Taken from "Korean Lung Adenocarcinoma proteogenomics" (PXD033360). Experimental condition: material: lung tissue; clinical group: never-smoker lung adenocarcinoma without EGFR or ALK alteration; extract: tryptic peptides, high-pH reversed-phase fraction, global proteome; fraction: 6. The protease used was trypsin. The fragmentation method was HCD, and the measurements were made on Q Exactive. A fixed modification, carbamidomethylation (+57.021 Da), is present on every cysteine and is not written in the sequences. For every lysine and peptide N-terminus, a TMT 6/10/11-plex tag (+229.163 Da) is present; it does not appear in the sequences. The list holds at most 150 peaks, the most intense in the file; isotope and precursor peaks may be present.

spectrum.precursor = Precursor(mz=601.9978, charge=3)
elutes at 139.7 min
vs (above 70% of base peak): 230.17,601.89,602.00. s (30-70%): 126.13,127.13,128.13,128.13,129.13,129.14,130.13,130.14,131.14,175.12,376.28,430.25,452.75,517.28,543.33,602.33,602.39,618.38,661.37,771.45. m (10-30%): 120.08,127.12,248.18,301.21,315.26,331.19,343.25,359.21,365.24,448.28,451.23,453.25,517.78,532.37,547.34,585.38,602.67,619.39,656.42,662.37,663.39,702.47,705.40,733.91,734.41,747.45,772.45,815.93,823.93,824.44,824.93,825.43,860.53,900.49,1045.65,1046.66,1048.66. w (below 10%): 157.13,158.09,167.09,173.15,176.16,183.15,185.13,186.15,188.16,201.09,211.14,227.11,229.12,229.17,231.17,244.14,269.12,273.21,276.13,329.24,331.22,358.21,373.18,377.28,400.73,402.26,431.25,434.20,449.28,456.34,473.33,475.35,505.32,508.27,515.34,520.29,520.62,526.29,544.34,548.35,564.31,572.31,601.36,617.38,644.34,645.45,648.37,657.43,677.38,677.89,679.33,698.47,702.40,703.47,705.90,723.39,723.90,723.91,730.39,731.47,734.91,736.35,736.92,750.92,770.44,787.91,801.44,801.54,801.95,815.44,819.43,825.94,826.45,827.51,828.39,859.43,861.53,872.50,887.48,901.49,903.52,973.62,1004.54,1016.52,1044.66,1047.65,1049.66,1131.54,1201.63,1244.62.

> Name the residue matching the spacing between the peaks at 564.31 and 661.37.
Gap 97.06: proline (P), residue mass 97.05.

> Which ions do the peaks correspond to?
ion	m/z
immonium F	120.08
reporter ion	126.13
reporter ion	127.12
reporter ion	127.13
reporter ion	128.13
reporter ion	128.13
reporter ion	129.13
reporter ion	129.14
reporter ion	130.13
reporter ion	130.14
reporter ion	131.14
internal AL-CO	157.13
y1-NH3	158.09
y1	175.12
internal PL-CO	183.15
internal AL	185.13
internal PL	211.14
internal LD	229.12
whole tag	230.17
whole tag 13C	231.17
internal SR	244.14
y5++	331.19
a1	331.22
internal PLF	358.21
b1	359.21
internal ESR	373.18
y6-NH3++	400.73
a2	402.26
b2	430.25
b2 13C	431.25
y3-NH3	434.20
y3	451.23
y7++	452.75
y7++ 13C	453.25
y8-H2O++	508.27
a3	515.34
y8++	517.28
y8++ 13C	517.78
b3	543.33
b3 13C	544.34
y4	564.31
b8++	572.31
prec+++	602.00
prec+++ 13C	602.33
prec+++ 13C2	602.67
y5-NH3	644.34
b4	656.42
y5	661.37
y5 13C	662.37
b10++	677.38
b10++ 13C	677.89
y12++	723.39
b11++	750.92
b5	771.45
b5 13C	772.45
b12++	815.44
a6	872.50
y7-NH3	887.48
b6	900.49
b6 13C	901.49
y8-NH3	1016.52
y9-NH3	1131.54
y10-NH3	1244.62

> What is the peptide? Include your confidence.
#1 EALLDESRPLFER, 0.99

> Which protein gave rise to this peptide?
Deoxyhypusine hydroxylase (DOHH, Q9BU89), residues 163 to 175.